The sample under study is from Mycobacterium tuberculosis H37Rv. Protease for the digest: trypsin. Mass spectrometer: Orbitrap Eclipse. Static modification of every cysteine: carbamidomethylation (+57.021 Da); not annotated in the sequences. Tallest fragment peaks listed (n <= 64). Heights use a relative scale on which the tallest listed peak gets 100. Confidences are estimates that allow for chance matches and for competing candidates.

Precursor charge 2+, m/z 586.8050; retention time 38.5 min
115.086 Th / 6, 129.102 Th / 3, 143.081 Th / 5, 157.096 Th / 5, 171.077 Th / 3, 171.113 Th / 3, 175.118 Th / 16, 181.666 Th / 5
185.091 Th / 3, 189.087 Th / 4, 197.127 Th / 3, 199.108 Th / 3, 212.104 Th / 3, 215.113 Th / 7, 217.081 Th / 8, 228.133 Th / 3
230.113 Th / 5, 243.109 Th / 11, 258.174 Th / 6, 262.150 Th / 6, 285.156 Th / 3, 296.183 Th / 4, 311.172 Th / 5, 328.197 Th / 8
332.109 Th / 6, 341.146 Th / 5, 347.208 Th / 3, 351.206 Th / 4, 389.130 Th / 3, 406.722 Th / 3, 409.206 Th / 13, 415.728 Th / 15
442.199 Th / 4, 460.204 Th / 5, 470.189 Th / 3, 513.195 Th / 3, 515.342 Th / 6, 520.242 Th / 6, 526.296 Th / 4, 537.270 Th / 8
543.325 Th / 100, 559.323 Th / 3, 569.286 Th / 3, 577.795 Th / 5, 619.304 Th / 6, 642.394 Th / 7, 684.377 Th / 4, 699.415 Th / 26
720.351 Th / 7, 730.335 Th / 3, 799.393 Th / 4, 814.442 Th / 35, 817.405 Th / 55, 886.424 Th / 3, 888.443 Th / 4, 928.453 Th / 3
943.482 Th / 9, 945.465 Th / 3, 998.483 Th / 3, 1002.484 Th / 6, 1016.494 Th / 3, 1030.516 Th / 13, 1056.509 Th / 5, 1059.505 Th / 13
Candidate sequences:
* VGADEADALRR (98%)
PTMs: none
Elemental formula: C47H81N17O18
Monoisotopic mass: 1171.5945 Da
Protein's organism: Mycobacterium tuberculosis
Precursor neutral mass: 1171.595 Da
Residues whose order the peaks leave open: A6-D7, A8-R10
Explained peaks: 129.102 [a2], 157.096 [b2], 175.118 [y1], 228.133 [b3], 351.206 [y6++], 406.722 [y7-H2O++], 415.728 [y7++], 515.342 [y4], 537.270 [y10++], 577.795 [p-H2O++], 684.377 [y6-NH3], 928.453 [y8-NH3], 945.465 [y8], 998.483 [b10], 1016.494 [y9], 1056.509 [y10-NH3]
Probable co-eluting peptide: LGGGAPTVEESR, 2+, precursor 586.80. Ions: 171.113 [b2], 262.150 [y2], 285.156 [b4], 619.304 [y5], 720.351 [y6], 817.405 [y7], 888.443 [y8], 1002.484 [y10], 1059.505 [y11]